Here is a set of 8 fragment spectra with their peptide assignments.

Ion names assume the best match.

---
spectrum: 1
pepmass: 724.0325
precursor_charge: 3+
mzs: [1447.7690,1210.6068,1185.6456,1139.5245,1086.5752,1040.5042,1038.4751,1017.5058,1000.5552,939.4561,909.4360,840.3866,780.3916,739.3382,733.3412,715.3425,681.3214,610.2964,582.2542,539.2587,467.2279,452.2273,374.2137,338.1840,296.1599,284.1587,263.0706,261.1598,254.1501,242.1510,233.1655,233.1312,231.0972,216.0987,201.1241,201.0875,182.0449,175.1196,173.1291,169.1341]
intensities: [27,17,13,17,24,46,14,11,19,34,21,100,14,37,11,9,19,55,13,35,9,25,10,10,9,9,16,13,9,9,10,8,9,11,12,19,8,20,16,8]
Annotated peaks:
840.3866 → y8
610.2964 → y6
1040.5042 → y10
739.3382 → y7
539.2587 → y5
939.4561 → y9
452.2273 → y4
175.1196 → y1
201.0875 → b2
1210.6068 → y12
173.1291 → internal-TV-CO
201.1241 → internal-TV
216.0987 → internal-QS
1017.5058 → b10
231.0972 → internal-TE
296.1599 → b3-H2O
715.3425 → b7-H2O
242.1510 → internal-LQ
Sequences that fit:
* EALQSFGVQGLTVTEASGYGR | 0.99
Matched intensity: 61%
Protein: Nitrogen regulatory protein P-II (glnB, A0ABY3Z2K7)
Position in protein: 18-38

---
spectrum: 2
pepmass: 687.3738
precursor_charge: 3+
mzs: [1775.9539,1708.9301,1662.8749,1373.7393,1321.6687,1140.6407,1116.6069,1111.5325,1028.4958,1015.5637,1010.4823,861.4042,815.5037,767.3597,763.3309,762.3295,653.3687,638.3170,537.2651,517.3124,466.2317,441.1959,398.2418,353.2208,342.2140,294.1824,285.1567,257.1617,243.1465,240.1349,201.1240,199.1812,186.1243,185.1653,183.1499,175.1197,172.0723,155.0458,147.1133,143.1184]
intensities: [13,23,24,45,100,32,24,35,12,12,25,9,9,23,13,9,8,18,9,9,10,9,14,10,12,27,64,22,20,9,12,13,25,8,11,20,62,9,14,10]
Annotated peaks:
1321.6687 → y13
285.1567 → b3
172.0723 → b2
1111.5325 → y11
294.1824 → y2
186.1243 → internal-GK
1010.4823 → y10
1662.8749 → y17
767.3597 → y7
257.1617 → a3
243.1465 → internal-GGK
638.3170 → y6
147.1133 → y1
398.2418 → b4
1775.9539 → y18
342.2140 → internal-VGGK
466.2317 → y4
537.2651 → y5
517.3124 → b11-NH3++
155.0458 → b2-NH3
Sequences that fit:
* GNIIVGGKPITGSVETAGDFK | 0.99
Matched intensity: 64%
Protein: Penicillin-binding protein A (pbpA2, A0ABY3YZR8)
Position in protein: 53-73

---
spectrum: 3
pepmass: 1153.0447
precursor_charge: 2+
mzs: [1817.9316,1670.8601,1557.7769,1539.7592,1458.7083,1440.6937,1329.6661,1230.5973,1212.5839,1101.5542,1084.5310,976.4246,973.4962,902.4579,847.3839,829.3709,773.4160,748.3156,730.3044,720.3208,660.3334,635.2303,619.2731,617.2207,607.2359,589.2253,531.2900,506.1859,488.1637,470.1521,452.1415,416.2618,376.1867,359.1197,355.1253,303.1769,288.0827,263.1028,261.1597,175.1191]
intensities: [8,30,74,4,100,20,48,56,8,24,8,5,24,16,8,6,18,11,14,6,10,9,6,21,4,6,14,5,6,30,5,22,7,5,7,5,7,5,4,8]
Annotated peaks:
1458.7083 → y12
1557.7769 → y13
1230.5973 → y10
1329.6661 → y11
1670.8601 → y14
470.1521 → b5-H2O
973.4962 → y8
1101.5542 → y9
416.2618 → y3
617.2207 → b6-H2O
1440.6937 → y12-H2O
773.4160 → y6
902.4579 → y7
531.2900 → y4
730.3044 → b7-H2O
748.3156 → b7
660.3334 → y5
635.2303 → b6
1212.5839 → y10-H2O
847.3839 → b8
1817.9316 → y15
1084.5310 → y9-NH3
175.1191 → y1
288.0827 → internal-GDD
376.1867 → internal-DFL
355.1253 → b4-H2O
829.3709 → b8-H2O
720.3208 → a7
488.1637 → b5
359.1197 → internal-AGDD
263.1028 → internal-DF
976.4246 → b9
303.1769 → y2
1539.7592 → y13-H2O
261.1597 → internal-FL
607.2359 → a6
Sequences that fit:
* EAGDDFLVEVEQAELEDLQR | 0.99
Matched intensity: 97%
Protein: Uncharacterized protein (SRIMR7_09925, A0ABY3YWM9)
Position in protein: 24-43

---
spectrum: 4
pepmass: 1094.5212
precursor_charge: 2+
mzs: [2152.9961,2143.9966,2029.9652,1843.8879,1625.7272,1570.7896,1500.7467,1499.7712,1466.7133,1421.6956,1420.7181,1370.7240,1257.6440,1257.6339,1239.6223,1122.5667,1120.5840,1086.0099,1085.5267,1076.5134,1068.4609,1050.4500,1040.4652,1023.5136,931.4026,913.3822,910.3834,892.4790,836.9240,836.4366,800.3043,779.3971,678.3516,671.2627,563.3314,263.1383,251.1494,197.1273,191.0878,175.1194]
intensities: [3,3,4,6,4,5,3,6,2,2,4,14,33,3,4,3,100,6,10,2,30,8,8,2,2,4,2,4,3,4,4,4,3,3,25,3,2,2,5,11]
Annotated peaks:
1120.5840 → y10
1257.6440 → y11
1068.4609 → b11
563.3314 → y5
1370.7240 → y12
175.1194 → y1
1085.5267 → prec-H2O++
1050.4500 → b11-H2O
1040.4652 → a11
1499.7712 → y13
1086.0099 → prec-NH3++
1843.8879 → y17
1570.7896 → y14
2029.9652 → y19
779.3971 → y7
836.4366 → y15++
1239.6223 → y11-H2O
1625.7272 → b16
913.3822 → b10-H2O
800.3043 → b9-H2O
892.4790 → y8
671.2627 → b8-H2O
678.3516 → y6
931.4026 → b10
251.1494 → internal-LH
Sequences that fit:
* GTGEGDTAELHPMLTDFGIAR | 0.99
Matched intensity: 88%
Protein: non-specific serine/threonine protein kinase (prkC4, A0ABY3ZAK3)
Position in protein: 152-172

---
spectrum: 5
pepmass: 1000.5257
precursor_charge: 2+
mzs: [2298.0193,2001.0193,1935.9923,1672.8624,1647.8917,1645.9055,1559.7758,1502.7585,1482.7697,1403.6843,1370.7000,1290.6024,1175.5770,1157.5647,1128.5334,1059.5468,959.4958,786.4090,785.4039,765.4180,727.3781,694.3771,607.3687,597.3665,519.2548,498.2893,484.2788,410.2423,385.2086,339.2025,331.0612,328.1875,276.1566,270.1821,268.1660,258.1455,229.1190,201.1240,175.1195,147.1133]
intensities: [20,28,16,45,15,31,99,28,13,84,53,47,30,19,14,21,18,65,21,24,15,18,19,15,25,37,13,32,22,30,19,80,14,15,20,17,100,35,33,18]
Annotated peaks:
229.1190 → b2
1559.7758 → y15
1403.6843 → y13
328.1875 → b3
1290.6024 → y12
1672.8624 → y16
498.2893 → b5
201.1240 → a2
1175.5770 → y11
1502.7585 → y14
765.4180 → y7
385.2086 → internal-GVLD
1157.5647 → y11-H2O
959.4958 → y9
694.3771 → y6
147.1133 → y1
258.1455 → y2-H2O
270.1821 → internal-VLG
597.3665 → b6
276.1566 → y2
Sequences that fit:
* DLVLGVLDDTGHATFAVEK | 0.90
Matched intensity: 60%
Protein: Ferritin-like domain-containing protein (SRIMR7_13695, A0ABY3Z0C8)
Position in protein: 151-169

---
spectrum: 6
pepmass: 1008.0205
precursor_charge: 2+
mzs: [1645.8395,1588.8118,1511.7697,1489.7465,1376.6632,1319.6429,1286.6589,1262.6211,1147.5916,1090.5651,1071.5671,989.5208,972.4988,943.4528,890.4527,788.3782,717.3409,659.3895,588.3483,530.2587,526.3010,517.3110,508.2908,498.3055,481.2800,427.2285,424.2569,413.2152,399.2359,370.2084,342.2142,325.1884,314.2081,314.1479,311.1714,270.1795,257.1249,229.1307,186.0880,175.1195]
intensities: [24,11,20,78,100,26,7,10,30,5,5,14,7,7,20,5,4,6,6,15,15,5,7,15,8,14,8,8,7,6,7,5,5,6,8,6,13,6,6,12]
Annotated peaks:
1376.6632 → y15
1489.7465 → y16
1147.5916 → y12
1319.6429 → y14
1645.8395 → y18
890.4527 → y9
498.3055 → a7
526.3010 → b7
427.2285 → b6
989.5208 → y10
257.1249 → b4
175.1195 → y1
1588.8118 → y17
1262.6211 → y13
508.2908 → b7-H2O
342.2142 → a5
972.4988 → y22++
399.2359 → y4-NH3
370.2084 → b5
588.3483 → y6
270.1795 → internal-LGV
229.1307 → a4
186.0880 → b3
659.3895 → y7
1090.5651 → y11
517.3110 → y5
Sequences that fit:
* AGGALGVLGGDGTVC[Carbamidomethyl]AAATAAVR | 0.99
Matched intensity: 81%
Protein: Lipid kinase BmrU (bmrU, A0ABY3YV39)
Position in protein: 277-299

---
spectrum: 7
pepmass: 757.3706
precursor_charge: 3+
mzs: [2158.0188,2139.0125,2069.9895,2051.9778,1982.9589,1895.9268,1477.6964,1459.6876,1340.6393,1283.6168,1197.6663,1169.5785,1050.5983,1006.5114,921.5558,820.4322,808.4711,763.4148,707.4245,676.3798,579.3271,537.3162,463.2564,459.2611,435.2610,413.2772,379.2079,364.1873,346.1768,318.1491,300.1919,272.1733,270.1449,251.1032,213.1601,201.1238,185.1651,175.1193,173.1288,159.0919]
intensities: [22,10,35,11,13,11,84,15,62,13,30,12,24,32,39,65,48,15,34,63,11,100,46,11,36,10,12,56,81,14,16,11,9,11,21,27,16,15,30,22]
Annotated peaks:
1477.6964 → y13
820.4322 → y8
676.3798 → y6
1340.6393 → y12
2069.9895 → y19
1006.5114 → y9
173.1288 → a2
201.1238 → b2
159.0919 → immonium W
763.4148 → y7
1459.6876 → y13-H2O
175.1193 → y1
1982.9589 → y18
1283.6168 → y11
1169.5785 → y10
379.2079 → y3
2051.9778 → y19-H2O
579.3271 → y5
1895.9268 → y17
2139.0125 → y20-H2O
270.1449 → b3-H2O
Sequences that fit:
* LSSSGTFIHGNYWGSPSIFGR | 0.99
Matched intensity: 47%
Protein: L,D-transpeptidase LppS (lppS6, A0ABY3Z6Q7)
Position in protein: 331-351

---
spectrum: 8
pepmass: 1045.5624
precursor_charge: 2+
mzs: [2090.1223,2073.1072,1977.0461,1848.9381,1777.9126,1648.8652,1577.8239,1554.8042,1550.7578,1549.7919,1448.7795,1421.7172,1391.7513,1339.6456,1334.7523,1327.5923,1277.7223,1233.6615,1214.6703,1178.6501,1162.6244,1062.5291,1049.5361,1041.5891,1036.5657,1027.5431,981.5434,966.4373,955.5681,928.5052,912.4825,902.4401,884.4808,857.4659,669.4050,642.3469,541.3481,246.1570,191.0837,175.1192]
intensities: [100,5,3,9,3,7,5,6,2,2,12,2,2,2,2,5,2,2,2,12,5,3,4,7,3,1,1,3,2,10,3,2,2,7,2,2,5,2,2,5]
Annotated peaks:
2090.1223 → prec
1448.7795 → y15
1178.6501 → y11
928.5052 → y9
1848.9381 → y19
1648.8652 → y17
1041.5891 → y10
857.4659 → y8
541.3481 → y5
1577.8239 → y16
175.1192 → y1
1162.6244 → b12
1049.5361 → b11
912.4825 → b10
1977.0461 → y20
1036.5657 → prec-H2O++
1777.9126 → y18
1233.6615 → b13
246.1570 → y2
1421.7172 → b15
1549.7919 → b16
1391.7513 → y14
1277.7223 → y12
1334.7523 → y13
884.4808 → a10
669.4050 → y6
642.3469 → b6
Sequences that fit:
* LKAEAEGGGVHLAGMQPVVAR | 0.99
Matched intensity: 86%
Protein: Anti-sigma factor antagonist (rsbV7, A0ABY3ZAB4)
Position in protein: 79-99

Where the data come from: The sample was sourced from Streptomyces rimosus subsp. rimosus. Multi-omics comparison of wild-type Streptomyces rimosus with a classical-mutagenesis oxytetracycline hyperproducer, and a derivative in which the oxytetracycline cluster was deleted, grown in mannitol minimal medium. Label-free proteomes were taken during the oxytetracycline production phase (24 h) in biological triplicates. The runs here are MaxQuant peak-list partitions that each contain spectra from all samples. Protease: trypsin. The instrument in this experiment was Q Exactive HF. Where isotope peaks gave a fragment's charge, it was converted to its singly charged m/z.